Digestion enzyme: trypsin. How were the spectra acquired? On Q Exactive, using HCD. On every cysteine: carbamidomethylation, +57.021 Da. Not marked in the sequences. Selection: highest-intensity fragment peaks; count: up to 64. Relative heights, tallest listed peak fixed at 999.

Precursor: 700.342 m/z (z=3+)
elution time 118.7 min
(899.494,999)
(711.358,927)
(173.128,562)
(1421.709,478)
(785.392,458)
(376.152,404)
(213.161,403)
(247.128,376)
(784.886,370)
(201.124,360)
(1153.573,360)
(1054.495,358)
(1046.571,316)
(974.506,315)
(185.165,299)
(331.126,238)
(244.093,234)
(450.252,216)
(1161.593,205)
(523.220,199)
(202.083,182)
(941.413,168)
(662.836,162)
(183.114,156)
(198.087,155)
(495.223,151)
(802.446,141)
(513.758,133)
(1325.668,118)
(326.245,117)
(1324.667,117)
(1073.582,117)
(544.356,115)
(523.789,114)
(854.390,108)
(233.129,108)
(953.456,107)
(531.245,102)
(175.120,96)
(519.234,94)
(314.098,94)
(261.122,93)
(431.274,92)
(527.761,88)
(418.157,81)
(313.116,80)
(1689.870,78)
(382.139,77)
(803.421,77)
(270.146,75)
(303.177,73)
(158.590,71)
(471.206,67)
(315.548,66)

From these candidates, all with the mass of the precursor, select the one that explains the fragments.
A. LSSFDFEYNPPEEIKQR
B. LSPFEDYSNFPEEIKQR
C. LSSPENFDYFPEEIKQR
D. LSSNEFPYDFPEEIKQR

Candidate D.

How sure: 0.99
Peak labels:
- y(7), 899.494
- y(11)++, 711.358
- a(2), 173.128
- y(11), 1421.709
- y(12)++ 13C, 785.392
- int(PYD), 376.152
- y(12)++, 784.886
- b(2), 201.124
- y(8), 1046.571
- int(SNE), 331.126
- int(NE), 244.093
- y(7)++, 450.252
- y(9), 1161.593
- int(FPYD), 523.220
- int(SN), 202.083
- y(10)++, 662.836
- b(2)-H2O, 183.114
- y(6), 802.446
- y(10) 13C, 1325.668
- y(10), 1324.667
- y(4), 544.356
- y(8)++, 523.789
- int(PY-CO), 233.129
- b(5), 531.245
- y(1), 175.120
- int(PY), 261.122
- y(3), 431.274
- int(SSNE), 418.157
- int(SNE-H2O), 313.116
- b(3)-H2O, 270.146
- y(2), 303.177